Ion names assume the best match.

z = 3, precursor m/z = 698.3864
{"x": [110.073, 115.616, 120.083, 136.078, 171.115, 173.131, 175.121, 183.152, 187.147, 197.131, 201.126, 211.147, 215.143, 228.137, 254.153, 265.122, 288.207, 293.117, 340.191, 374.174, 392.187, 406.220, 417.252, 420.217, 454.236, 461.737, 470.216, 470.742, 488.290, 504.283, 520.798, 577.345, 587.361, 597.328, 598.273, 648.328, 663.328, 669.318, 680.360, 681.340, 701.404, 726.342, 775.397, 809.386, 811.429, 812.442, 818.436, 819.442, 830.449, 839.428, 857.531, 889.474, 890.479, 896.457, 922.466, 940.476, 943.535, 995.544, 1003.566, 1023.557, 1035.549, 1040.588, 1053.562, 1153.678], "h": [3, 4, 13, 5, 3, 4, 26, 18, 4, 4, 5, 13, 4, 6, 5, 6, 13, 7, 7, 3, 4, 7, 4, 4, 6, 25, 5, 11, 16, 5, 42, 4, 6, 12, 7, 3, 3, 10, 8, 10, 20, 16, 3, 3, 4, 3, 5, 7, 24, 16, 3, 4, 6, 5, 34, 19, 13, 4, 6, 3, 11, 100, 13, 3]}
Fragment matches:
m/z 175.121: y1 +R
m/z 288.207: y2 +L
m/z 417.252: y3 +E
m/z 488.290: y4 +A
m/z 587.361: y5 +V
m/z 701.404: y6 +N
m/z 830.449: y7 +E
m/z 943.535: y8 +L
m/z 1040.588: y9 +P
m/z 520.798: y9^2
m/z 1153.678: y10 +L
m/z 577.345: y10^2
m/z 470.216: b5
m/z 669.318: b8 +GAA
m/z 726.342: b9 +G
m/z 839.428: b10 +L
m/z 420.217: b10^2
m/z 940.476: b11 +T
m/z 470.742: b11^2
m/z 1053.562: b12 +L
m/z 812.442: y7-H2O
m/z 1023.557: y9-NH3
m/z 922.466: b11-H2O
m/z 461.737: b11-H2O^2
m/z 1035.549: b12-H2O
m/z 811.429: a10
m/z 171.115: GL internal
m/z 183.152: LP-CO internal
m/z 187.147: LT-CO internal
m/z 197.131: LT-H2O internal
m/z 211.147: LP internal
m/z 215.143: LT internal
m/z 340.191: PLE internal
m/z 454.236: PLEN internal
m/z 110.073: imm H
m/z 120.083: imm F
What it could be:
- FGGHAGAAGLTLPLENVAELR: confident, 99%
PTMs: none
Calculated mass: 2092.1065 Da
Precursor error: +14.7 ppm
Explained intensity: 78%
Backbone bonds with an ion: 14 of 20
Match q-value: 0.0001
Measured neutral mass: 2092.137 Da
Residues whose order the peaks leave open: F1-A5, G6-A8

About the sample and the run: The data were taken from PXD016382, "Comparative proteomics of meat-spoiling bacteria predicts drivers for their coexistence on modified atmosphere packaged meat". The sample: material: bacterial cells; medium: meat simulation medium; time: exponential growth phase. The protease here was trypsin. These are HCD spectra acquired on Q Exactive HF-X.